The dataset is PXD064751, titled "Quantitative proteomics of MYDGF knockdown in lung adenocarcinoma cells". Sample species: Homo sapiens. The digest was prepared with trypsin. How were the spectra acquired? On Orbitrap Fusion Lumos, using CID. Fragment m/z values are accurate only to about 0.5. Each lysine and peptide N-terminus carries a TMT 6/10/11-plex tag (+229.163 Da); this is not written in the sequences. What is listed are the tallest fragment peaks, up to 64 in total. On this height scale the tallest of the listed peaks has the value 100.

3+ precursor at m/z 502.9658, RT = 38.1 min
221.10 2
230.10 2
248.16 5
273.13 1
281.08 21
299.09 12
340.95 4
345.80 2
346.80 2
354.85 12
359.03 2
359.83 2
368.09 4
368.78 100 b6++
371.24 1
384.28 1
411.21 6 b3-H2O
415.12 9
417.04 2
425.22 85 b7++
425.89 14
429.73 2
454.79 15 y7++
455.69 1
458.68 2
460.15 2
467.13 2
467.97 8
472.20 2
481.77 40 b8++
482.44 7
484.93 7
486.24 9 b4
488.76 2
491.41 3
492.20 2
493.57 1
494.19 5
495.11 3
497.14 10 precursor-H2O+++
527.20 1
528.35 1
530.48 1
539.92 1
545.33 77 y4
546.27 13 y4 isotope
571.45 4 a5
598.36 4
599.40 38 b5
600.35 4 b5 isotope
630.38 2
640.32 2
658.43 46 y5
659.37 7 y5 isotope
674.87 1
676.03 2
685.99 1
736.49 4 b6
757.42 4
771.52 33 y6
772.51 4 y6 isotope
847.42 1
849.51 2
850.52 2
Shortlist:
1) AAGGLHLLPWSR (confident)
Modified residues: only the fixed ones | Theoretical neutral mass: 1505.8670 Da | Precursor error: +5.7 ppm | Bond coverage: 5 of 11 | Residues whose order the peaks leave open: A1-G4, P9-R12